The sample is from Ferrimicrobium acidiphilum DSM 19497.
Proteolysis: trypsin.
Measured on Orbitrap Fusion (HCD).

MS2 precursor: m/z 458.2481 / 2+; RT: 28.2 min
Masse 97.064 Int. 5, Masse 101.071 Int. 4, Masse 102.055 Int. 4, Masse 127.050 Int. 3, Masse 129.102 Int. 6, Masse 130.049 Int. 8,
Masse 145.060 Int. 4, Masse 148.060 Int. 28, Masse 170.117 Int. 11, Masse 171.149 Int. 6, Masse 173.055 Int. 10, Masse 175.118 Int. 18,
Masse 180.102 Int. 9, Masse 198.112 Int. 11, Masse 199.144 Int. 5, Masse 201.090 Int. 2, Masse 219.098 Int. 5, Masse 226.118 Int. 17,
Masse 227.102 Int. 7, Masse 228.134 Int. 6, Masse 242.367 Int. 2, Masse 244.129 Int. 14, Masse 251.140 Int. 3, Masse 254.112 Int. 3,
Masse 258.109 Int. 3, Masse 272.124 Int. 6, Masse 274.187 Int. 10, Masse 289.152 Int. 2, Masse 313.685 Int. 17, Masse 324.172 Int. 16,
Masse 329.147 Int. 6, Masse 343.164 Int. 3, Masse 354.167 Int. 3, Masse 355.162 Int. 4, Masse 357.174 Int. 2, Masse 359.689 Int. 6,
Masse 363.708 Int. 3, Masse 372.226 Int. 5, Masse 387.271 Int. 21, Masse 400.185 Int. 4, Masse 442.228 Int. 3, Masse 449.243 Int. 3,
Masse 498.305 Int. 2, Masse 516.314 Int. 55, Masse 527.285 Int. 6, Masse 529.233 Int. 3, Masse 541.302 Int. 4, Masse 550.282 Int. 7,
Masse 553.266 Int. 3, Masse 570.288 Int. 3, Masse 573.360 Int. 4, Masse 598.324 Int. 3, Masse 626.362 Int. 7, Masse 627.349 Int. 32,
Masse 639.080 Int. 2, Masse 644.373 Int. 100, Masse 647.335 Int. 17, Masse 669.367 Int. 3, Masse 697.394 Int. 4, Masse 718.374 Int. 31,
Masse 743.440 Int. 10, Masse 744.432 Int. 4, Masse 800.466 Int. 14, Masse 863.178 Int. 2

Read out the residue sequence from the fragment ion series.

Taking the precursor at m/z 458.2481 with its charge of 2+, we get a neutral mass of 914.482 Da.

y series, C-terminal residue first, counted from water plus a proton (19.018):
y1 175.118: +156.100 = R
y2 274.187: +99.069 = V
y3 387.271: +113.084 = L/I
y4 516.314: +129.043 = E
y5 644.373: +128.059 = Q
y6 743.440: +99.067 = V
y7 800.466: +57.026 = G
Intact peptide (MH+) less the final y ion: 115.02 = perhaps D

b-ion series, N-terminus onward, starting at 1.007 (a proton):
b2 173.055: +172.048 = possibly D + G (order not shown)
b3 272.124: +99.069 = V
b4 400.185: +128.061 = Q
b5 529.233: +129.048 = E
Mass difference, last b ion to MH+ minus H2O: 368.25 = unidentified residues

That gives [gap 115.02]GVQELVR; these steps do not settle the rest. I and L are not distinguished.

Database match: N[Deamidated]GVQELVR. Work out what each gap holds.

Gap 115.02 -> N[Deamidated] (115.027)
Whole peptide: calculated 914.482 Da, measured 914.482.

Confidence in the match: very strong
Fragment assignments: 101.071 imm. Q, 102.055 imm. E, 145.060 a2, 173.055 b2, 175.118 y1, 228.134 int VQ, 244.129 a3, 254.112 b3-H2O, 258.109 int QE, 272.124 b3, 274.187 y2, 313.685 y5-H2O²⁺, 357.174 int VQE, 363.708 y6-NH3²⁺, 372.226 y6²⁺, 387.271 y3, 400.185 b4, 449.243 prec-H2O²⁺, 498.305 y4-H2O, 516.314 y4, 529.233 b5, 626.362 y5-H2O, 627.349 y5-NH3, 644.373 y5, 743.440 y6, 800.466 y7